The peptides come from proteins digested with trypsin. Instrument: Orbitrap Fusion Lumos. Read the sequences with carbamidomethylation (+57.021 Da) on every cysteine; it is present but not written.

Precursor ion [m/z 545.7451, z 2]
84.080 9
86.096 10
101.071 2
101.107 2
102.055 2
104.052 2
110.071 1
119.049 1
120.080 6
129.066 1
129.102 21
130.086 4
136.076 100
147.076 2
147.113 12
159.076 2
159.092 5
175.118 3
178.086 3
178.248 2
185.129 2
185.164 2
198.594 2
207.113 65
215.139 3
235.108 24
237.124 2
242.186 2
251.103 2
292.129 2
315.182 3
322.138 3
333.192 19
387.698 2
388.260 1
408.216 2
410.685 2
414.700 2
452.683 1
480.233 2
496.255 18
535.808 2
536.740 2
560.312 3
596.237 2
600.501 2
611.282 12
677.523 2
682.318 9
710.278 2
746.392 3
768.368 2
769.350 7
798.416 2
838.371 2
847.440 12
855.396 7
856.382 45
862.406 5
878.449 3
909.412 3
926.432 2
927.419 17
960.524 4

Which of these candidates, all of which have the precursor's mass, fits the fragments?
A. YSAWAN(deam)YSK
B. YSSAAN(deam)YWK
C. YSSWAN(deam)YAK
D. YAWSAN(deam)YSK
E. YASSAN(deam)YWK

E.

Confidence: very strong, 99%
Annotation: 147.113 y(1) | 333.192 y(2) | 496.255 y(3) | 611.282 y(4) | 682.318 y(5) | 769.350 y(6) | 856.382 y(7) | 927.419 y(8) | 235.108 b(2) | 322.138 b(3) | 129.102 y(1)-H2O | 130.086 y(1)-NH3 | 315.182 y(2)-H2O | 838.371 y(7)-H2O | 909.412 y(8)-H2O | 207.113 a(2) | 536.740 parent-H2O²⁺ | 159.076 int(AS) | 84.080 Imm-K-NH3 | 101.107 Imm-K | 136.076 Imm-Y | 159.092 Imm-W